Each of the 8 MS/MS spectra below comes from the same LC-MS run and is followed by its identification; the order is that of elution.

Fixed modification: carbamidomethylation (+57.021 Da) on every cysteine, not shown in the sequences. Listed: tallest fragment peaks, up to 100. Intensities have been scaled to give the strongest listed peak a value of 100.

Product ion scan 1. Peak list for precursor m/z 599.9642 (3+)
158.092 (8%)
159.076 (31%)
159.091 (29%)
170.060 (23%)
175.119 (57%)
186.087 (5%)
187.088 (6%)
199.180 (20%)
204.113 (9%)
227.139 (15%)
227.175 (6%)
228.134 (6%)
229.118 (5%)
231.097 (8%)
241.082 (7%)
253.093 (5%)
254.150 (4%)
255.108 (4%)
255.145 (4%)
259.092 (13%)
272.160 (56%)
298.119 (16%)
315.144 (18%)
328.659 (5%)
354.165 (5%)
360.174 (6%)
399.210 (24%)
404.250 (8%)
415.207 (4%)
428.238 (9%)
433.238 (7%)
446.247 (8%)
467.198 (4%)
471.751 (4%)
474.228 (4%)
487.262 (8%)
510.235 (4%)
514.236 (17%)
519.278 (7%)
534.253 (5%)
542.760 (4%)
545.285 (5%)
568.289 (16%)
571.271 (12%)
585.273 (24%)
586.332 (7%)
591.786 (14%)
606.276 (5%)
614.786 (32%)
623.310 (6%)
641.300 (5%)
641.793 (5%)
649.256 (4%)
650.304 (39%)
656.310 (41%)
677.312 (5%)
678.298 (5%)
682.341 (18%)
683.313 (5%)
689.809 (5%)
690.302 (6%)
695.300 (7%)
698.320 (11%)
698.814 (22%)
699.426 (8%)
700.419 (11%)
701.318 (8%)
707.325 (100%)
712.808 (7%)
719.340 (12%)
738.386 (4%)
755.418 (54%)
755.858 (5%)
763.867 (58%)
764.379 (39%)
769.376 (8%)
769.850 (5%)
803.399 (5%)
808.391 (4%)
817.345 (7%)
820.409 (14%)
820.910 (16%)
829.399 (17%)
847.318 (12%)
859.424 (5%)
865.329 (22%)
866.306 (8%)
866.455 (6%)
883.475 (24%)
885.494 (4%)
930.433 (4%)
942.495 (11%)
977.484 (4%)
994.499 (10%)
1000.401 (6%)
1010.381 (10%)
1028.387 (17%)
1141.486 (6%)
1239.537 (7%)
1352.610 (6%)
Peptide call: SALINASGHLDSADRDR
Posterior probability: 99%
Other candidates: -
Error: -3.2 ppm
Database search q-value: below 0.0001
Source protein: Acyl-CoA dehydrogenase family protein (SPO0775, Q5LVC7)
Species: Ruegeria pomeroyi
Ion assignments: y1-NH3 158.092, b2 159.076, y1 175.119, b3-H2O 254.150, b3 272.160, y6^2 360.174, y3-H2O 428.238, y3 446.247, y8^2 474.228, y9^2 542.760, y10^2 571.271, y11-NH3^2 606.276, y11^2 614.786, y12-H2O^2 641.300, y12-NH3^2 641.793, y12^2 650.304, y13-H2O^2 698.320, y13-NH3^2 698.814, y13^2 707.325, y6 719.340, y14^2 763.867, y7-NH3 817.345, y15^2 820.409, y15^2+i 820.910, y8-NH3 930.433
Probable second peptide in the scan: EELFYDKEK (2+, m/z 600.79): b2 259.092, y3 404.250, y4 519.278, y5 682.341, y7 942.495

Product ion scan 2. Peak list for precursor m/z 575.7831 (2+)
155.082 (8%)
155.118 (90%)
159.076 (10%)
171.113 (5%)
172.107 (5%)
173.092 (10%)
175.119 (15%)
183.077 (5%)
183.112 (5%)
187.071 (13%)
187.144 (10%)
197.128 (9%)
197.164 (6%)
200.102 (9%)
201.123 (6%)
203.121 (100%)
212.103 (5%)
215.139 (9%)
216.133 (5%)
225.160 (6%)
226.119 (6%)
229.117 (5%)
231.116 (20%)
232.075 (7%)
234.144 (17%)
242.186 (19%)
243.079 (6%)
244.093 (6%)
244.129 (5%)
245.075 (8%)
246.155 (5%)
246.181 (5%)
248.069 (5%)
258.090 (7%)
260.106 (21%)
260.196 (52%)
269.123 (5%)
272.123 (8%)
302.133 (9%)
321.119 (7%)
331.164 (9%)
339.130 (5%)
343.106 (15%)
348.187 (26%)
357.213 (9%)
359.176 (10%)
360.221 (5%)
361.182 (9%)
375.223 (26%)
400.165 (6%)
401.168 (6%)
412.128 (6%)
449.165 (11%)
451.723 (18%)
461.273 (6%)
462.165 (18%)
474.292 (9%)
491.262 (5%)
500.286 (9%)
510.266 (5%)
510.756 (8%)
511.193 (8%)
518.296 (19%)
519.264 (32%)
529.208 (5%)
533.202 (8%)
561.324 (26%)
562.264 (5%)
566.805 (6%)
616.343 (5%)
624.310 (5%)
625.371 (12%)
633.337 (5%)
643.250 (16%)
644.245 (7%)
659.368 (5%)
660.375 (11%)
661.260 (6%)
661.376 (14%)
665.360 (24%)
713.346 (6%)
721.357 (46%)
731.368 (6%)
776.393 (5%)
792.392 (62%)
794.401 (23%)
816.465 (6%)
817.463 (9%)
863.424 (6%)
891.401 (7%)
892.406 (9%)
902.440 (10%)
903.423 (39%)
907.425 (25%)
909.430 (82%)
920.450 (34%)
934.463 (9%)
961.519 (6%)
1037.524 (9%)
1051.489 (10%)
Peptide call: VMQACSVDLK
Posterior probability: 99%
Other candidates: -
Error: -0.5 ppm
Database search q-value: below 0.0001
Source protein: ATP-dependent Clp protease, ATP-binding subunit ClpA (clpA, Q5LNN4)
Species: Ruegeria pomeroyi
Ion assignments: a2 203.121, b2 231.116, y2 260.196, internal-SVD 302.133, y3-H2O 357.213, b3 359.176, y6^2 361.182, y3 375.223, y8-H2O^2 451.723, internal-CSVD 462.165, y4 474.292, y5 561.324, y6 721.357, y7 792.392, y8-H2O 902.440, y8-NH3 903.423, y8 920.450, y9 1051.489
Probable second peptide in the scan: LKDEFGLNSK (2+, m/z 575.81): y2 234.144, b2 242.186, y3 348.187, y4 461.273, y5 518.296, y6 665.360, y7 794.401, y8 909.430, y9 1037.524

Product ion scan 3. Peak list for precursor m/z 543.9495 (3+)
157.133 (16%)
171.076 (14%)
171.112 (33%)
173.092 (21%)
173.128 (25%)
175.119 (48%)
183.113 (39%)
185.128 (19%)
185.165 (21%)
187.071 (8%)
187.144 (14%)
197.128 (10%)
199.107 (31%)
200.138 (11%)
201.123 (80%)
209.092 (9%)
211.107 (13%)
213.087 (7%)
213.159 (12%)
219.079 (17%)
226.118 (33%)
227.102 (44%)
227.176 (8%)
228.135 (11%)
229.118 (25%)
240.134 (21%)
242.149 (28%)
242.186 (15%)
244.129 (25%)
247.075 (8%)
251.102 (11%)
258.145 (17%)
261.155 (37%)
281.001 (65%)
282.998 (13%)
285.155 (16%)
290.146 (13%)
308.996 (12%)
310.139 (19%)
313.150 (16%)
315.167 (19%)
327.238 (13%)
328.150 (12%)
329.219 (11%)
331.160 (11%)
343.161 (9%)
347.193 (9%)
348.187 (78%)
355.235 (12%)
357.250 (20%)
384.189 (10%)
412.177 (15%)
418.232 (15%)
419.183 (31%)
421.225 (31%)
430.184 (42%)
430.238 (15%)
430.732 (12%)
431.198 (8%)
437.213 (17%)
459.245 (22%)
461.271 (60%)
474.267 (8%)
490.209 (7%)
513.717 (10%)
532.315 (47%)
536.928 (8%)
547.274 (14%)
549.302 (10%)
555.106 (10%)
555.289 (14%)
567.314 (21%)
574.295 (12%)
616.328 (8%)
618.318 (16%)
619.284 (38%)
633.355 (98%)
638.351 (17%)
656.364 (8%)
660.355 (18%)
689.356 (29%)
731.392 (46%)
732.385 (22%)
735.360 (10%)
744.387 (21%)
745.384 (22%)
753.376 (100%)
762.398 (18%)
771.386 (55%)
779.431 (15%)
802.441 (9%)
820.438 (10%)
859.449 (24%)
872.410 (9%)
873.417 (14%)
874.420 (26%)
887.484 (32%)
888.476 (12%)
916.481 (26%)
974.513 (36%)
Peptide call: EVIKDADPETALSNK
Posterior probability: 99%
Other candidates: -
Error: +0.6 ppm
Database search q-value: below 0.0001
Source protein: Aminomethyl transferase family protein (SPO0635, Q5LVR5)
Species: Ruegeria pomeroyi
Ion assignments: a2 201.123, b2-H2O 211.107, b2 229.118, y2-NH3 244.129, y5-NH3^2 258.145, y2 261.155, internal-PET-H2O 310.139, internal-KDA 315.167, internal-PET 328.150, y3-NH3 331.160, y3 348.187, y8-H2O^2 421.225, y4 461.271, b5-H2O 567.314, y6-NH3 616.328, y6 633.355, b6-H2O 638.351, b6 656.364, y7-H2O 744.387, b7-H2O 753.376, y7 762.398, b7 771.386, y8 859.449
Probable second peptide in the scan: LSGVALEAAEK (2+, m/z 544.30): y3 347.193, y4 418.232, y5 547.274, y6 660.355, y7 731.392, y9 887.484, y10 974.513

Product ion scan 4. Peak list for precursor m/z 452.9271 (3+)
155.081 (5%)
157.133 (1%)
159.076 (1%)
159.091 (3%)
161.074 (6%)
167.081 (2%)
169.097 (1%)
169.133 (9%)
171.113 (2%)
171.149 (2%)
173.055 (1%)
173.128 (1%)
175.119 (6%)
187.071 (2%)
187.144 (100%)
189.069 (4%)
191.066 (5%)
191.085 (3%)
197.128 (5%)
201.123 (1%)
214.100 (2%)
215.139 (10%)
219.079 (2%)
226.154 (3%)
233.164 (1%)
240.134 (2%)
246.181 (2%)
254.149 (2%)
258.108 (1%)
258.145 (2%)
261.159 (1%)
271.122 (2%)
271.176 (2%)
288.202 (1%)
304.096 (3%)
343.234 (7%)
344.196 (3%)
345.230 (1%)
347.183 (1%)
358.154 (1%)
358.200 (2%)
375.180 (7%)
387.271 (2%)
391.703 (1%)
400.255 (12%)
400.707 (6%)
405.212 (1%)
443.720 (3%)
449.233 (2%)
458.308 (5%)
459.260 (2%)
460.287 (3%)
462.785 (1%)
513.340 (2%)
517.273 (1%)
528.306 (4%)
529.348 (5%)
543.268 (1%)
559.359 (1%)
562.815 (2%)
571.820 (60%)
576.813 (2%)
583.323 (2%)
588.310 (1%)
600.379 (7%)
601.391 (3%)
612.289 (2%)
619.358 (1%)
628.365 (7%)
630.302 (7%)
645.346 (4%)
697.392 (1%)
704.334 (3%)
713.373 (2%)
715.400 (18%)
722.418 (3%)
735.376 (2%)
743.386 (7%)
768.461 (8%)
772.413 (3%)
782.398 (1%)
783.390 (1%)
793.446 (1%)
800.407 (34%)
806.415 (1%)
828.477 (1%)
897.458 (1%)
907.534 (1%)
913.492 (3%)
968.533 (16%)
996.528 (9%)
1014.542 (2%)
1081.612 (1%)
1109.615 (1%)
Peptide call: TLSMRPASIGPVK
Posterior probability: 99%
Other candidates: -
Error: -0.0 ppm
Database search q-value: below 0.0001
Source protein: phosphoenolpyruvate--protein phosphotransferase (SPO3034, Q5LP18)
Species: Ruegeria pomeroyi
Ion assignments: internal-GP 155.081, internal-AS 159.076, internal-PA 169.097, internal-IG 171.113, internal-LS-CO 173.128, a2 187.144, internal-SM-CO 191.085, b2-H2O 197.128, internal-LS 201.123, b2 215.139, internal-SM 219.079, internal-SIG-H2O 240.134, y2 246.181, internal-GPV 254.149, internal-SIG 258.145, y3 343.234, internal-SMR 375.180, y4 400.255, y9^2 462.785, y5 513.340, y10^2 528.306, y11-H2O^2 562.815, y11^2 571.820, y12-H2O^2 619.358, y12^2 628.365, y8 768.461, y9-NH3 907.534, b10-H2O 996.528, b10 1014.542
Probable second peptide in the scan: GMDAAAVLR (2+, m/z 452.24): y1 175.119, b2 189.069, y2 288.202, b3 304.096, y3 387.271, y4 458.308, y5 529.348, y6 600.379

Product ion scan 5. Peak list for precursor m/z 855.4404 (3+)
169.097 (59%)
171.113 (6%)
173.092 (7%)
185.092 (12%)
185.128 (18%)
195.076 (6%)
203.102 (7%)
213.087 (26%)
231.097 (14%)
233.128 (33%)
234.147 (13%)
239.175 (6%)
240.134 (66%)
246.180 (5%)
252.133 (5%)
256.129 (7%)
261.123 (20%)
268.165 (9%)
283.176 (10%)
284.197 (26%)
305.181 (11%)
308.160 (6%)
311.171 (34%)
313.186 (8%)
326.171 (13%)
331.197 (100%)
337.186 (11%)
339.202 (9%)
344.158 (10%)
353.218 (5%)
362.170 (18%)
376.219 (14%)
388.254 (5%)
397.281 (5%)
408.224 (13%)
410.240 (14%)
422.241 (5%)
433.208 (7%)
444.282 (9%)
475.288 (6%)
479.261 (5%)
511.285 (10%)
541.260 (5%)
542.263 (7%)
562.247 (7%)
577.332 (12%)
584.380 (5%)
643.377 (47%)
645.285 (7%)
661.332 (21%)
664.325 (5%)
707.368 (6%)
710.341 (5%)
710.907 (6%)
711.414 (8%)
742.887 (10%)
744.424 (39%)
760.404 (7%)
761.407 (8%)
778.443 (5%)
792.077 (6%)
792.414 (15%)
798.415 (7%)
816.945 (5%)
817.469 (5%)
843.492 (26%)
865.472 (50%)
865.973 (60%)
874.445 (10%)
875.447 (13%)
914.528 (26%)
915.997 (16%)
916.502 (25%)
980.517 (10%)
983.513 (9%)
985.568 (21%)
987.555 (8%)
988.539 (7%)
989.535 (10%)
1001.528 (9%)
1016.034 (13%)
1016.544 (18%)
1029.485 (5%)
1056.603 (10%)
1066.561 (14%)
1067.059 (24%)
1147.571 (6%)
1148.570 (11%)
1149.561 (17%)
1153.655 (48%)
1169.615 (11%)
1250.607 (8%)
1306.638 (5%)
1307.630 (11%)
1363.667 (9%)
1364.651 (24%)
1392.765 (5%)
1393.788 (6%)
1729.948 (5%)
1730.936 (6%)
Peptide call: ATPYTAETPPDWASRPAPAPVAAVK
Posterior probability: 90%
Other candidates: -
Error: -3.0 ppm
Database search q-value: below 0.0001
Source protein: DNA 3'-5' helicase (SPO3873, Q5LLP9)
Species: Ruegeria pomeroyi
Ion assignments: b2 173.092, y2 246.180, b3-H2O 252.133, y4 388.254, b4 433.208, y6 584.380, y14^2 710.907, y14^2+i 711.414, y16^2 816.945, y17^2 865.472, y17^2+i 865.973, y18^2 915.997, y18^2+i 916.502, y19^2 980.517, y20^2 1016.034, y20^2+i 1016.544, b10 1029.485, y21^2 1066.561, y21^2+i 1067.059, y17 1729.948

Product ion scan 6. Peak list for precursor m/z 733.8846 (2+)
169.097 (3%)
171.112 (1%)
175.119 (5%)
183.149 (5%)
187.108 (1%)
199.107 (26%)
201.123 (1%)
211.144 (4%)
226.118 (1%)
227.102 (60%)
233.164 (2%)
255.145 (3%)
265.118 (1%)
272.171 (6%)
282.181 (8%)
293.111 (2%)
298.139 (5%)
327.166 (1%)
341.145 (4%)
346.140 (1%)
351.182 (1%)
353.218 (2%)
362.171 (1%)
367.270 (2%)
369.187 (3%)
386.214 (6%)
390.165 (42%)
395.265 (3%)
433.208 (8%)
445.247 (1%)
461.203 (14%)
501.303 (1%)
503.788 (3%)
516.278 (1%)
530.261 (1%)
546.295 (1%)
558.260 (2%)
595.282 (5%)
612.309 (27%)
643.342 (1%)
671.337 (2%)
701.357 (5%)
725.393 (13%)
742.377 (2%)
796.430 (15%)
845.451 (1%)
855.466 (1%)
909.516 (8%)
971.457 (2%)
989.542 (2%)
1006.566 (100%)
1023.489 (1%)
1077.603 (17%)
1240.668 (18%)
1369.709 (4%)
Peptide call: PEYAPLALPENPR
Posterior probability: 99%
Other candidates: -
Error: -1.3 ppm
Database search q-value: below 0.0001
Source protein: VWA domain containing CoxE-like family protein (SPO2644, Q5LQ52)
Species: Ruegeria pomeroyi
Ion assignments: internal-AP 169.097, y1 175.119, internal-PL-CO 183.149, a2 199.107, internal-PL 211.144, b2 227.102, y2-NH3 255.145, internal-EY-CO 265.118, y2 272.171, internal-APL 282.181, internal-EY 293.111, internal-PEN 341.145, internal-APLA 353.218, a3 362.171, y3-NH3 369.187, y3 386.214, b3 390.165, internal-PLAL 395.265, a4 433.208, internal-YAPL 445.247, b4 461.203, y9^2 503.788, a5 530.261, b5 558.260, y5-NH3 595.282, y5 612.309, a6 643.342, b6 671.337, y6 725.393, b7 742.377, y7 796.430, b8 855.466, y8 909.516, y9-NH3 989.542, y9 1006.566, y10 1077.603, y11 1240.668, y12 1369.709

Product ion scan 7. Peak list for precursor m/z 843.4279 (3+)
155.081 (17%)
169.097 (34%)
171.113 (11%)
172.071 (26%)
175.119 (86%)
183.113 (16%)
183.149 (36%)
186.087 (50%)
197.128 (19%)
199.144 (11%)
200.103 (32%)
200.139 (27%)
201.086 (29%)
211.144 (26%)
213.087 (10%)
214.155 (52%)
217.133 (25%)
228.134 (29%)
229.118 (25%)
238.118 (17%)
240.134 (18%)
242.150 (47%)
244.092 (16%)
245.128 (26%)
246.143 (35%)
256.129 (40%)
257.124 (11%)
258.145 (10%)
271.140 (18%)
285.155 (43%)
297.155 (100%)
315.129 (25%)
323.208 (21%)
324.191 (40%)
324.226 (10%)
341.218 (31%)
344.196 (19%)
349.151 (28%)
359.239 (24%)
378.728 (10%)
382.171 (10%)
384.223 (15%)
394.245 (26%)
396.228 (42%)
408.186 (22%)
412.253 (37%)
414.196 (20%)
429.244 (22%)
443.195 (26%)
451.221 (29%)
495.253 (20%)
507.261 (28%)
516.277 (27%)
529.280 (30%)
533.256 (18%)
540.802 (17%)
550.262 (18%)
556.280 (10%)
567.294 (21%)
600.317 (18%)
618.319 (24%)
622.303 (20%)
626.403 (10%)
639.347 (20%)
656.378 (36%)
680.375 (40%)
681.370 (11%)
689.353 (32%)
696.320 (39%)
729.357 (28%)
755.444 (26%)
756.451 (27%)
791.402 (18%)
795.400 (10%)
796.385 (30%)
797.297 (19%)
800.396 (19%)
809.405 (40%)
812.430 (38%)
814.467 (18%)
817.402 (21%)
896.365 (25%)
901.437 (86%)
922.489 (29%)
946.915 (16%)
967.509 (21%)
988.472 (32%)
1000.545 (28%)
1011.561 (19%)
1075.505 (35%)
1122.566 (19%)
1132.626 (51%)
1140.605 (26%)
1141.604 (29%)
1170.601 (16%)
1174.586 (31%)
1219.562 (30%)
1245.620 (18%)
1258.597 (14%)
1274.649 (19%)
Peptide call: QIVAPFVGQAEYGQVEPAQVGNLN
Posterior probability: 90%
Other candidates: -
Error: -3.5 ppm
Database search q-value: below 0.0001
Source protein: Uncharacterized protein (SPOA0395, Q5LKI6)
Species: Ruegeria pomeroyi
Ion assignments: a2 214.155, y2-H2O 228.134, y2-NH3 229.118, b2 242.150, y2 246.143, b3-H2O 323.208, b3-NH3 324.191, b3 341.218, b4-H2O 394.245, b4 412.253, y5 516.277, b6-NH3 639.347, b6 656.378, b7 755.444, y8-NH3 795.400, y8 812.430, b10 1011.561, b11 1140.605, b11+i 1141.604

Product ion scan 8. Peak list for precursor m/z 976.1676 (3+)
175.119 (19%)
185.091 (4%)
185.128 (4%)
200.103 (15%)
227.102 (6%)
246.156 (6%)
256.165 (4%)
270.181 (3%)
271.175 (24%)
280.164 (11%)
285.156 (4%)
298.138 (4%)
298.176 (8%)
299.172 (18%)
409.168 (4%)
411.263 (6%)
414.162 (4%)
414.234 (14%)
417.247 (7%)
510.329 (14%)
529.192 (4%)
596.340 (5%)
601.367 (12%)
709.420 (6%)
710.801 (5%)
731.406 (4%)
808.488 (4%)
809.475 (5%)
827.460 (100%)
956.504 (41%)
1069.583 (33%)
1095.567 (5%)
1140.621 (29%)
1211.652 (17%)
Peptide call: AAGVPSILVTFGPSGDDMAALEPEALLER
Posterior probability: 90%
Other candidates: -
Error: +0.5 ppm
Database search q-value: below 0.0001
Source protein: phosphoglycolate phosphatase (gph-2, Q5LPQ2)
Species: Ruegeria pomeroyi
Ion assignments: y1 175.119, internal-PS 185.091, internal-AL 185.128, b3 200.103, internal-EP 227.102, internal-AAL 256.165, a4 271.175, internal-PSI-H2O 280.164, internal-PEA 298.138, internal-PSI 298.176, b4 299.172, y7^2 414.234, y3 417.247, internal-PSILV 510.329, b7 596.340, y5 601.367, b8 709.420, b9 808.488, y7 827.460, y8 956.504, y9 1069.583, y10 1140.621, y11 1211.652

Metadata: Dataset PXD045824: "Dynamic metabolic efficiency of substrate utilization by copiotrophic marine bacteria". The study covers Alteromonas macleodii and Ruegeria pomeroyi DSS-3. Conditions of this sample: strain: DSS-3; material: cells; medium: acetate. Cleavage enzyme: trypsin. Instrument for these spectra: Orbitrap Fusion.